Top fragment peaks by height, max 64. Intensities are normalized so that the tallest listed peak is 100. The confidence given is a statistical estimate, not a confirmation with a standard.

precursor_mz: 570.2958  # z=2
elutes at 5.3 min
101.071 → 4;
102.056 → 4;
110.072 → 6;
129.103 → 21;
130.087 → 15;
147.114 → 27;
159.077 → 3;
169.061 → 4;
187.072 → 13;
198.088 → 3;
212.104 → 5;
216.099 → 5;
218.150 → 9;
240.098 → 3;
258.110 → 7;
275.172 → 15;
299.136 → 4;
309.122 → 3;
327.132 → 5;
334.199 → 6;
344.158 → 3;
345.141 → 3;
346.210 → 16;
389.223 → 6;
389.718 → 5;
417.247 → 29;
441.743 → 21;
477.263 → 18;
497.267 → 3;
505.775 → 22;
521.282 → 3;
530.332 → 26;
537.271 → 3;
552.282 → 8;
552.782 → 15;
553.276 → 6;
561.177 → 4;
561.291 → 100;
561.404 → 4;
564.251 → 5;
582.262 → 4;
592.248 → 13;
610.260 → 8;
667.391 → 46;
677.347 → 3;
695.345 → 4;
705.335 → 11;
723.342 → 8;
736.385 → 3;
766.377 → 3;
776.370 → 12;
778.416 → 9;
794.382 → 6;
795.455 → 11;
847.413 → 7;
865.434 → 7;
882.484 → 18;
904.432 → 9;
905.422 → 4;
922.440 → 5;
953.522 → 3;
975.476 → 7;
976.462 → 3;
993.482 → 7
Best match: EGASQHLAAGAK (99%)
Monoisotopic mass: 1138.5731 Da
Precursor mass error: +3.5 ppm
Intensity explained: 86%
Precursor neutral mass: 1138.577 Da
Residues the ladder does not order: none
Annotated peaks: 561.29 (parent-H2O++); 667.39 (y7); 417.25 (y5); 147.11 (y1); 530.33 (y6); 505.78 (y11++); 129.10 (y1-H2O); 441.74 (y9++); 477.26 (y10++); 882.48 (y9); 346.21 (y4); 130.09 (y1-NH3); 275.17 (y3); 592.25 (b6-H2O); 187.07 (b2); 776.37 (b8-H2O); 705.34 (b7-H2O); 795.46 (y8); 218.15 (y2); 904.43 (b10-H2O); 778.42 (y8-NH3); 723.34 (b7); 610.26 (b6); 258.11 (b3); 847.41 (b9-H2O); 975.48 (b11-H2O); 993.48 (b11); 794.38 (b8); 334.20 (y7++); 110.07 (imm H); 327.13 (b4-H2O); 389.72 (y8-NH3++); 922.44 (b10); 216.10 (internal-SQ); 102.06 (a1); 905.42 (b10-NH3); 695.35 (a7); 169.06 (b2-H2O); 101.07 (imm Q); 582.26 (a6); 345.14 (b4); 953.52 (y10); 344.16 (internal-GASQ); 240.10 (b3-H2O); 198.09 (internal-SQ-H2O); 159.08 (a2)

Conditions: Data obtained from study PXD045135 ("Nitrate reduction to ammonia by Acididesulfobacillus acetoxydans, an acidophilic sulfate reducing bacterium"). Organism(s): Acididesulfobacillus acetoxydans. Conditions of this sample: strain: DSM 29876; material: cells; medium: anoxic basal medium with glycerol and yeast extract; time: mid-exponential phase; treatment: nitrate as electron acceptor (20 mM nitrate). Protein cleavage by trypsin. Acquisition: HCD on Orbitrap Exploris 480.